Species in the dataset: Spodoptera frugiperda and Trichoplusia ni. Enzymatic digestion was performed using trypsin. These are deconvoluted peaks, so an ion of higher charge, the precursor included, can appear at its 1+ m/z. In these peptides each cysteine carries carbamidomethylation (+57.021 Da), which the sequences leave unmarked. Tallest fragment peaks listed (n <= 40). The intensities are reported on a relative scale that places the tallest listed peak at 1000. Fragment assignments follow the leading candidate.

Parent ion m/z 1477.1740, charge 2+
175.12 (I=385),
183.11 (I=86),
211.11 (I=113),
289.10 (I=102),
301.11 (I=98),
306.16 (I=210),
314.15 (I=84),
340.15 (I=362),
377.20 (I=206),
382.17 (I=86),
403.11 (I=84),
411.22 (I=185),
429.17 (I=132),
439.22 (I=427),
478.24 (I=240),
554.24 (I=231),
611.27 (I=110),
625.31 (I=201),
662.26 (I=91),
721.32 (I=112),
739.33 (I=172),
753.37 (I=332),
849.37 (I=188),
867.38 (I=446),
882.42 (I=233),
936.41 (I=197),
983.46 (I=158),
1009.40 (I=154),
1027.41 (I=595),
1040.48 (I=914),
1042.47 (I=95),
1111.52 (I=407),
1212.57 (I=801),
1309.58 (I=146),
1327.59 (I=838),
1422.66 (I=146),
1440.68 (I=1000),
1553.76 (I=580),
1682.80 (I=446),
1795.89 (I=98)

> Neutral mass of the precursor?
The m/z less the proton mass (1.00728), all multiplied by 2, is 2952.333 Da.

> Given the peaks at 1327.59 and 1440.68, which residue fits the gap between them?
For a gap of 113.09, the match is leucine or isoleucine (L/I), with residue mass 113.08.

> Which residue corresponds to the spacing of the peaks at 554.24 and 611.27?
The interval measures 57.03 and matches glycine (G), residue mass 57.02.

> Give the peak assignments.
175.12 (y1) | 306.16 (y2) | 377.20 (y3) | 478.24 (y4) | 625.31 (y5) | 753.37 (y6) | 882.42 (y7) | 983.46 (y8) | 1040.48 (y9) | 1111.52 (y10) | 1212.57 (y11) | 1327.59 (y12) | 1440.68 (y13) | 1553.76 (y14) | 1682.80 (y15) | 1795.89 (y16) | 211.11 (b2) | 340.15 (b3) | 439.22 (b4) | 554.24 (b5) | 611.27 (b6) | 739.33 (b7) | 867.38 (b8) | 1027.41 (b9) | 1309.58 (y12-H2O) | 1422.66 (y13-H2O) | 721.32 (b7-H2O) | 849.37 (b8-H2O) | 1009.40 (b9-H2O) | 183.11 (a2) | 411.22 (a4) | 289.10 (QC internal) | 301.11 (DGQ internal) | 314.15 (GQQ internal) | 429.17 (DGQQ internal)

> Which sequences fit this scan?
{"(-17.03)-QVEVDGQQCMLEILDTAGTEQFTAMR": "confident"}

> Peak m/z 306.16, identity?
Ion y2 is the peak at m/z 306.16: the last 2 residues (MR), charge 1+.

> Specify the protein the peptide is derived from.
small monomeric GTPase (LOC118269644, A0A2H1X0W0, Spodoptera frugiperda), residues 43 to 68 (shared; other genes: 1).

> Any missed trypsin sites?
No site was missed.

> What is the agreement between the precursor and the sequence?
The calculated m/z is 1477.1724, so the error is +1.1 ppm.